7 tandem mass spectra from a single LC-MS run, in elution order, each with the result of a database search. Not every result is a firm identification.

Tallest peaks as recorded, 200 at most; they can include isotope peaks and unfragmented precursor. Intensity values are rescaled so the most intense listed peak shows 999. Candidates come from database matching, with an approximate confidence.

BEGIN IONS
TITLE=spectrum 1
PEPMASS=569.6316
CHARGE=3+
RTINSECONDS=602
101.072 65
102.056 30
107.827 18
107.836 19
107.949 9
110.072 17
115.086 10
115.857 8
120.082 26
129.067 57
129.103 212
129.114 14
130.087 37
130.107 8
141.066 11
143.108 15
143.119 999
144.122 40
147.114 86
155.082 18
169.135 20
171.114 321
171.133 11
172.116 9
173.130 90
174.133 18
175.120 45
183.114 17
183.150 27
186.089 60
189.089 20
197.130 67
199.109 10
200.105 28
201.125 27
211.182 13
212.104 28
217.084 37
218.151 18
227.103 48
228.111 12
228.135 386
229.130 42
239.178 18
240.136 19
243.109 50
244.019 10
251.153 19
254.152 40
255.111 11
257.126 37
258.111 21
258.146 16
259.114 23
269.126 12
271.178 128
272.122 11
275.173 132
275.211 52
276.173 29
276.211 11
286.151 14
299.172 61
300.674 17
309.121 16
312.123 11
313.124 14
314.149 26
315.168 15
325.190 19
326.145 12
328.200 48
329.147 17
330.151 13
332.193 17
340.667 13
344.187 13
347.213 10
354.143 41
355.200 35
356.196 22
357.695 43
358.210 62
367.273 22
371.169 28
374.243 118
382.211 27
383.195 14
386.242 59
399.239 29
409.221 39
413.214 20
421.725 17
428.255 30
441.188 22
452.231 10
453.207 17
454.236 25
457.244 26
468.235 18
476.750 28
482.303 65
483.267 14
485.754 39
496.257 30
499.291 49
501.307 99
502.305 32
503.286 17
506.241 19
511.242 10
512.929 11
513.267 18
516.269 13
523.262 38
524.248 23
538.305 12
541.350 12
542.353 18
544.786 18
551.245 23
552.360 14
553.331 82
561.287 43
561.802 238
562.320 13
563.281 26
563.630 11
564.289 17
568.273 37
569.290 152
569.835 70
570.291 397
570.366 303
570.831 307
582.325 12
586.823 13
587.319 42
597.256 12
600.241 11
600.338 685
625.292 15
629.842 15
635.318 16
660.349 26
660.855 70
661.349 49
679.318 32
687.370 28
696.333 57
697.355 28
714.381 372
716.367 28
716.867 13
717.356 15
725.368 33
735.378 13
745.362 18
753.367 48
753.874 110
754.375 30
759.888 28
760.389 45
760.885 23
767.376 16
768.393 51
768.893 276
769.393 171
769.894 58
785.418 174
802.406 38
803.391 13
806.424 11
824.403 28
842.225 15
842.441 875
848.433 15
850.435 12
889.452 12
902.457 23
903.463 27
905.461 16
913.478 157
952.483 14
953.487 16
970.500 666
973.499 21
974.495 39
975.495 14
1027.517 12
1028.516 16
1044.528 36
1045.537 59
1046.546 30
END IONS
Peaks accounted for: 147.114 = y1, 275.211 = y2, 501.307 = y4, 251.153 = y4²⁺, 687.370 = y6, 344.187 = y6²⁺, 802.406 = y7, 903.463 = y8, 452.231 = y8²⁺, 974.495 = y9, 1045.537 = y10, 523.262 = y10²⁺, 587.319 = y11²⁺, 660.855 = y12²⁺, 725.368 = y13²⁺, 768.893 = y14²⁺, 512.929 = y14³⁺, 171.114 = b2, 258.146 = b3, 905.461 = b9, 129.103 = y1-H2O, 130.087 = y1-NH3, 386.242 = y3-H2O, 1027.517 = y10-H2O, 1028.516 = y10-NH3, 759.888 = y14-H2O²⁺, 240.136 = b3-H2O, 716.367 = b7-NH3, 143.119 = a2, 563.630 = parent-H2O³⁺, 271.178 = internal KAA, 347.213 = internal FKA, 355.200 = internal PEK, 102.056 = immonium E, 120.082 = immonium F, 130.107 = y1-H2O iso1, 144.122 = a2 iso1, 172.116 = b2 iso1, 276.211 = y2 iso1, 502.305 = y4 iso1, 513.267 = y14³⁺ iso1, 760.389 = y14-H2O²⁺ iso1, 760.885 = y14-H2O²⁺ iso2, 769.393 = y14²⁺ iso1, 769.894 = y14²⁺ iso2, 975.495 = y9 iso1, 1046.546 = y10 iso1
Matches:
1. GISEFKAATN[Deamidated]GEPEKK (prob. 0.90)
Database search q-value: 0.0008; Source protein: Sec-independent protein translocase protein TatA (tatA, A0A8S0W4F2); Position in protein: 39-54; Species: Acididesulfobacillus acetoxydans

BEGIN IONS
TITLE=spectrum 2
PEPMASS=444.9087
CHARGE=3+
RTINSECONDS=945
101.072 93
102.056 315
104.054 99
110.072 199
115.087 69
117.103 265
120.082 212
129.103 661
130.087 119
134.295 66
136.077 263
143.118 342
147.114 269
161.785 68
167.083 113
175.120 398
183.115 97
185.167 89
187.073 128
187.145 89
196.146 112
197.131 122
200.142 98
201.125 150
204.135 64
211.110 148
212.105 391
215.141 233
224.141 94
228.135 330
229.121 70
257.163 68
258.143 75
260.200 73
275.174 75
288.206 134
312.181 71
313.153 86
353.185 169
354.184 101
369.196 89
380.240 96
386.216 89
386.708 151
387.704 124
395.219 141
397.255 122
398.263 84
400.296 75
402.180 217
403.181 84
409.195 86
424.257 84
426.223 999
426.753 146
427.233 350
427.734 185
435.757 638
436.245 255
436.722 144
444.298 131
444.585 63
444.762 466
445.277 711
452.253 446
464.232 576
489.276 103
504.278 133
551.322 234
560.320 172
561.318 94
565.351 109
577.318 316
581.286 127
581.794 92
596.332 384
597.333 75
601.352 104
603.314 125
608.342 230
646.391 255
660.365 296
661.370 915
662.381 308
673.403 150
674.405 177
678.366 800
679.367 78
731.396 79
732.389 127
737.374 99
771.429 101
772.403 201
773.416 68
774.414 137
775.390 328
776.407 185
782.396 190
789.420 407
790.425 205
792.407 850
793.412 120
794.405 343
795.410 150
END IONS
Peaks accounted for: 175.120 = y1, 312.181 = y2, 369.196 = y3, 426.223 = y4, 596.332 = y6, 782.396 = y8, 353.185 = b3, 452.253 = b4, 551.322 = b5, 608.342 = b6, 737.374 = b7, 794.405 = b8, 409.195 = y4-NH3, 354.184 = y7-H2O²⁺, 224.141 = b2-H2O, 776.407 = b8-H2O, 101.072 = a1, 424.257 = a4, 228.135 = internal GIG, 102.056 = immonium E, 110.072 = immonium H, 597.333 = y6 iso1, 795.410 = b8 iso1
Matches:
1. QLE[Dehydrated]VVGEGIGGHR (prob. 0.60)
2. QLEVVGE[Dehydrated]GIGGHR (prob. 0.25)
Too few site-determining ions to place the modification firmly.
Source protein: Beta-lactamase superfamily domain protein (DEACI_4043, A0A8S0X7D2); Position in protein: 117-129; Species: Acididesulfobacillus acetoxydans

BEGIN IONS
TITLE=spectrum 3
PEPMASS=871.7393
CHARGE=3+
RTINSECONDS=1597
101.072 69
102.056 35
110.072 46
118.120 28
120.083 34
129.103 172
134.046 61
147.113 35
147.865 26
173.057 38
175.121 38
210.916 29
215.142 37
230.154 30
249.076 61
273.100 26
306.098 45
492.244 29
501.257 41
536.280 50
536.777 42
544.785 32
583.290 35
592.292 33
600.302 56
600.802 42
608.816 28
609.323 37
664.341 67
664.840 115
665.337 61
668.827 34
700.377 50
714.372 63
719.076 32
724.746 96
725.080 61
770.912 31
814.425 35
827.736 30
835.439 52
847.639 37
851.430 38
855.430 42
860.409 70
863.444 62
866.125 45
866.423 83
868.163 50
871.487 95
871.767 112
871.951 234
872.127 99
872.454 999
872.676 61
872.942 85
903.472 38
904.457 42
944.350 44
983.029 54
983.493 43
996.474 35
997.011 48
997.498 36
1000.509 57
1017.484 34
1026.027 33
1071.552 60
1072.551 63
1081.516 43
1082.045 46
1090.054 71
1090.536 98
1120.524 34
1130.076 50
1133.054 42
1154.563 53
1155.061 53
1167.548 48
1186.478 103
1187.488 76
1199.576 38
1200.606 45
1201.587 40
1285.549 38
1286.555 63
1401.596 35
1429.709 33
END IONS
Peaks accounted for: 134.046 = y1, 249.076 = y2, 306.098 = y3, 944.350 = y8, 1186.478 = y10, 1285.549 = y11, 230.154 = b2, 1000.509 = b9, 1071.552 = b10, 536.280 = b10²⁺, 1200.606 = b11, 664.840 = b12²⁺, 714.372 = b13²⁺, 770.912 = b14²⁺, 835.439 = b15²⁺, 997.011 = b17²⁺, 1090.054 = b19²⁺, 1154.563 = b20²⁺, 983.493 = b9-NH3, 492.244 = b9-NH3²⁺, 592.292 = b11-NH3²⁺, 1081.516 = b19-NH3²⁺, 101.072 = immonium Q, 102.056 = immonium E, 110.072 = immonium H, 536.777 = b10²⁺ iso1, 665.337 = b12²⁺ iso1, 1072.551 = b10 iso1, 1155.061 = b20²⁺ iso1, 1187.488 = y10 iso1
Matches:
1. TKKEAEQNAAQ[Deamidated]QVLEHWGEEGDD (prob. 0.45)
2. TKKEAEQN[Deamidated]AAQQVLEHWGEEGDD (prob. 0.25)
3. TKKEAEQNAAQQ[Deamidated]VLEHWGEEGDD (prob. 0.15)
4. TKKEAEQ[Deamidated]NAAQQVLEHWGEEGDD (prob. 0.10)
Too few site-determining ions to place the modification firmly.
Source protein: Ribonuclease 3 (rnc, A0A8S0VY80); Position in protein: 231-253; Species: Acididesulfobacillus acetoxydans

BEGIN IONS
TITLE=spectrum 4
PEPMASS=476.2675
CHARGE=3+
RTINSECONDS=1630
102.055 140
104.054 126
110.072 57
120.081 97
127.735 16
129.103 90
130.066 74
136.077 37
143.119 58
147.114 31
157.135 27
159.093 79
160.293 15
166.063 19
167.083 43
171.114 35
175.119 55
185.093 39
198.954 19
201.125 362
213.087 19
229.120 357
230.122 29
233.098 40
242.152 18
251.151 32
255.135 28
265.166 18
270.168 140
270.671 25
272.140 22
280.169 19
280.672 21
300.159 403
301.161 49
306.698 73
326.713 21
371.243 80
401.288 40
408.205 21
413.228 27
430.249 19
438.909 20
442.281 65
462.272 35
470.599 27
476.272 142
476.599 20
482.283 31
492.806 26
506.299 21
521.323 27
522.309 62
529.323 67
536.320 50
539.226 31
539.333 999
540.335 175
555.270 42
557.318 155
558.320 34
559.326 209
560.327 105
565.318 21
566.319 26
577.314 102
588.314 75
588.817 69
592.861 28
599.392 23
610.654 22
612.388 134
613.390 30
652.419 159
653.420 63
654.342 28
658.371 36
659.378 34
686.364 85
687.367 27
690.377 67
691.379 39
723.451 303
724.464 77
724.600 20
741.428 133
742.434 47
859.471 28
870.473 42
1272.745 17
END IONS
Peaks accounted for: 175.119 = y1, 401.288 = y3, 612.388 = y6, 306.698 = y6²⁺, 741.428 = y7, 870.473 = y8, 371.243 = b3, 557.318 = b4, 686.364 = b5, 408.205 = b6²⁺, 529.323 = a4, 658.371 = a5, 470.599 = parent-NH3³⁺, 102.055 = immonium E, 159.093 = immonium W, 558.320 = b4 iso1, 613.390 = y6 iso1, 687.367 = b5 iso1, 742.434 = y7 iso1
Matches:
1. RLTWEEGT[Dehydrated]ALLR (prob. 0.35)

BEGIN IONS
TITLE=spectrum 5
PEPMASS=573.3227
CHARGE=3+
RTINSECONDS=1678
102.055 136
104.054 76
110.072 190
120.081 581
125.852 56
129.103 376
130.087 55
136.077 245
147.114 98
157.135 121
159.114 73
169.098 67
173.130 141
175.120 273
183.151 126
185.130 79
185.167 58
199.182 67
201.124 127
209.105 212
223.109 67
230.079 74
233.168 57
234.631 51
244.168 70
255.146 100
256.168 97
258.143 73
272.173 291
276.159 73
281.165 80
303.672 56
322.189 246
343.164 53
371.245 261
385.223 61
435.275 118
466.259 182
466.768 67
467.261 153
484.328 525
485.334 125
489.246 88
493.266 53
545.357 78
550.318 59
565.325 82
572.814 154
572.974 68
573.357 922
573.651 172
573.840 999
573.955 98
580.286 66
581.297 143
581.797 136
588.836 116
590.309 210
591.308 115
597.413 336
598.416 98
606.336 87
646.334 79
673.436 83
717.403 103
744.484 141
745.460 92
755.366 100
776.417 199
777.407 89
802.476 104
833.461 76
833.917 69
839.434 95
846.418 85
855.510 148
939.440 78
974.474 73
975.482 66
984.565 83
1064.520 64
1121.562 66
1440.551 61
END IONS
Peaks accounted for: 175.120 = y1, 272.173 = y2, 371.245 = y3, 484.328 = y4, 597.413 = y5, 744.484 = y6, 855.510 = y7, 984.565 = y8, 466.259 = y12³⁺, 209.105 = b2, 322.189 = b3, 435.275 = b4, 606.336 = b6, 303.672 = b6²⁺, 974.474 = b9, 255.146 = y2-NH3, 846.418 = b8-NH3, 102.055 = immonium E, 110.072 = immonium H, 120.081 = immonium F, 485.334 = y4 iso1, 598.416 = y5 iso1, 975.482 = b9 iso1
Matches:
1. AHLLNGQEQ[Ammonia-loss]FLLVPR (prob. 0.35)
2. AHLLNGQ[Ammonia-loss]EQFLLVPR (prob. 0.30)
Too few site-determining ions to place the modification firmly.

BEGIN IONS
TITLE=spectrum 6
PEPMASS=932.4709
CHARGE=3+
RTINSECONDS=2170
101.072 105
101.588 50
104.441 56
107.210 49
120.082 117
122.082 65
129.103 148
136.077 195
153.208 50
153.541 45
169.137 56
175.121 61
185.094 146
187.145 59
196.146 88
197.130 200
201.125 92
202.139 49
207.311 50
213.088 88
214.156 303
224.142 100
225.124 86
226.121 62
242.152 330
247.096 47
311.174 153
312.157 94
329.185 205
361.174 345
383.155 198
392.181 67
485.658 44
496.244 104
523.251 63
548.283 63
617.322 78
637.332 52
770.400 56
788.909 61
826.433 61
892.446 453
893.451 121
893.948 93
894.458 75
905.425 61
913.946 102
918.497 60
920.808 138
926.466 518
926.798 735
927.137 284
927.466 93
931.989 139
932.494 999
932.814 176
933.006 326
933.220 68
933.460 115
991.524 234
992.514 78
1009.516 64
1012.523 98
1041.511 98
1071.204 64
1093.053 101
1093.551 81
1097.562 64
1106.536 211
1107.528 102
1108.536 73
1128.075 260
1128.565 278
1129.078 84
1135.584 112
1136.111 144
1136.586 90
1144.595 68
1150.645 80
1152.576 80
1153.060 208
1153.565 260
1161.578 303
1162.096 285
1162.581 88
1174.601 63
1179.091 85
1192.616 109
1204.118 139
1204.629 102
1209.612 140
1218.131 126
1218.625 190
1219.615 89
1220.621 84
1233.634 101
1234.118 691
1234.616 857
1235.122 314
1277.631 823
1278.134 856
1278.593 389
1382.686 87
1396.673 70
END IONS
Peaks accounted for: 361.174 = y4, 892.446 = y9, 991.524 = y10, 1106.536 = y11, 1382.686 = y13, 1128.075 = y21²⁺, 1234.118 = y23²⁺, 1277.631 = y24²⁺, 242.152 = b2, 329.185 = b3, 926.466 = b9, 788.909 = b14²⁺, 1161.578 = b21²⁺, 1218.131 = b22²⁺, 224.142 = b2-H2O, 225.124 = b2-NH3, 311.174 = b3-H2O, 312.157 = b3-NH3, 523.251 = b5-H2O, 1233.634 = b12-NH3, 617.322 = b12-NH3²⁺, 1396.673 = b13-NH3, 992.514 = b18-NH3²⁺, 1152.576 = b21-H2O²⁺, 1153.060 = b21-NH3²⁺, 1209.612 = b22-NH3²⁺, 101.072 = a1, 214.156 = a2, 185.094 = internal SP, 197.130 = internal VP, 201.125 = internal LS, 213.088 = internal PD, 392.181 = internal YID, 136.077 = immonium Y, 893.451 = y9 iso1, 894.458 = y9 iso2, 927.466 = b9 iso1, 1153.565 = b21-NH3²⁺ iso1, 1218.625 = b22²⁺ iso1, 1234.616 = y23²⁺ iso1, 1235.122 = y23²⁺ iso2, 1278.134 = y24²⁺ iso1
Matches:
1. QLSPDAGTRPNIYYIDVPVAEIPSGT with a sodium ion in place of a proton (+21.982 Da) (unlocalised) (prob. 0.40)

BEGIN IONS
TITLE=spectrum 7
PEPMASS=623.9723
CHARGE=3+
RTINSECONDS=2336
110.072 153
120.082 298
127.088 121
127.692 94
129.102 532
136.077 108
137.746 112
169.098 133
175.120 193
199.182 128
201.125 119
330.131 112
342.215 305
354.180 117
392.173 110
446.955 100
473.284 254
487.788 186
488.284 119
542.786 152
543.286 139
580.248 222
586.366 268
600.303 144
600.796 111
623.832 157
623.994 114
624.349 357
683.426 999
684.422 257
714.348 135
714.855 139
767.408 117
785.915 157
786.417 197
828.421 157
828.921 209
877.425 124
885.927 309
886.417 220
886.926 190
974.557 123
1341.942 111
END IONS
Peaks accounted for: 175.120 = y1, 473.284 = y4, 586.366 = y5, 683.426 = y6, 342.215 = y6²⁺, 600.303 = y10²⁺, 714.348 = y12²⁺, 828.421 = y14²⁺, 885.927 = y15²⁺, 330.131 = b3, 877.425 = y15-NH3²⁺, 201.125 = internal SI, 136.077 = immonium Y, 714.855 = y12²⁺ iso1, 828.921 = y14²⁺ iso1
Matches:
1. VDDILDDYSIPLGQIR, carrying a potassium ion in place of a proton (+37.956 Da) at an undetermined site (prob. 0.90)
Source protein: Carbon monoxide dehydrogenase accessory protein CooC (DEACI_1306, A0A8S0X5P8); Position in protein: 83-98; Species: Acididesulfobacillus acetoxydans

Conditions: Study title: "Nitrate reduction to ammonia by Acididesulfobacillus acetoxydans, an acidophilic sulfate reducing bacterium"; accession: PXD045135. Organism(s): Acididesulfobacillus acetoxydans. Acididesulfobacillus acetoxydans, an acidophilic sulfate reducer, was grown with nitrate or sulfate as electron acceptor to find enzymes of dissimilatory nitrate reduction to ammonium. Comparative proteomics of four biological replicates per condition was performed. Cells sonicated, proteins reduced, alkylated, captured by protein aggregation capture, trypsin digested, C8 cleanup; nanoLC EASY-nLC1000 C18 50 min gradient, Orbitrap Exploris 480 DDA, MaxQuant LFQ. Sample conditions: strain: DSM 29876; material: cells; medium: anoxic basal medium with glycerol and yeast extract; time: mid-exponential phase; treatment: nitrate as electron acceptor (20 mM nitrate). The peptides result from digestion with trypsin. MS2 spectra: HCD, acquired on Orbitrap Exploris 480.